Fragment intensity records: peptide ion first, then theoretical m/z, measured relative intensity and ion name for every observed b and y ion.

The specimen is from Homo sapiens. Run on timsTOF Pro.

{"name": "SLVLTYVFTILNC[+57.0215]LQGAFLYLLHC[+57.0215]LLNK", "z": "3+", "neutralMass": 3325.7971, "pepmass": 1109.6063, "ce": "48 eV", "mz": [300.192, 514.324, 647.354, 677.387, 776.455, 982.018, 1024.571, 1095.582, 1152.124, 1202.648, 1407.248, 1514.314, 1563.848], "rel": [74, 41, 22, 69, 41, 95, 53, 78, 55, 100, 47, 50, 71], "annotation": ["b3", "b5", "y5", "b6", "b7", "y16++", "b9", "y18++", "y19++", "y20++", "y23++", "y25++", "y26++"]}